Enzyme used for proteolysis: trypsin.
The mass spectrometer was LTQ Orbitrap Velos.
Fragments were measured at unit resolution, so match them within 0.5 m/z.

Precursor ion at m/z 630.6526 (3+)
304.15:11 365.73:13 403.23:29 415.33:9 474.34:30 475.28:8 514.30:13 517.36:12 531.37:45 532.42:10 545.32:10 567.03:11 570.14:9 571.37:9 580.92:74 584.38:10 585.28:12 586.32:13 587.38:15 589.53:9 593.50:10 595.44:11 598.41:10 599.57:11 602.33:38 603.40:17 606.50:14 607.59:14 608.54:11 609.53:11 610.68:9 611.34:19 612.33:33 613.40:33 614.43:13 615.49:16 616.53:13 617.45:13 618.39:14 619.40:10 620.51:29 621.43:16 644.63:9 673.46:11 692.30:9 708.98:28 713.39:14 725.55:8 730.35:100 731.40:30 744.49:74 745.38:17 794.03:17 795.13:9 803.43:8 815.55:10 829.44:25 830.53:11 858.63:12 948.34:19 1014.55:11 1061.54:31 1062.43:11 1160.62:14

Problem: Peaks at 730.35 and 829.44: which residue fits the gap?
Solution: The observed gap, 99.09, agrees with the residue mass of valine (V), 99.07.

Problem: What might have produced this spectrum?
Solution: MEGLNFQQLVQQAVER
How sure: fairly high, 90%

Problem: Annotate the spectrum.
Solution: y2+ at 304.15; y6++ at 365.73; y3+ at 403.23; y7++ at 415.33; y4+ at 474.34; y4+ isotope at 475.28; b9++ at 531.37; b5+ at 545.32; b10++ at 580.92; y5-NH3+ at 585.28; y5+ at 602.33; y5+ isotope at 603.40; y11++ at 673.46; b6+ at 692.30; b12++ at 708.98; y6-NH3+ at 713.39; y6+ at 730.35; y6+ isotope at 731.40; b13++ at 744.49; b14++ at 794.03; y14++ at 815.55; y7+ at 829.44; y7+ isotope at 830.53; b15++ at 858.63; b8+ at 948.34; b9+ at 1061.54; b9+ isotope at 1062.43; b10+ at 1160.62

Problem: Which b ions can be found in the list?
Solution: b5, b6, b8, b9, b10, b12, b13, b14 and b15.

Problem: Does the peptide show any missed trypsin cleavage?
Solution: None.

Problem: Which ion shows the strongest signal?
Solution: It is y6+ at m/z 730.35: the last 6 residues (QQAVER), charge 1+.

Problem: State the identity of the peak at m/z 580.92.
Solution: mz=580.92; ion=b10++; description=the first 10 residues (MEGLNFQQLV), charge 2+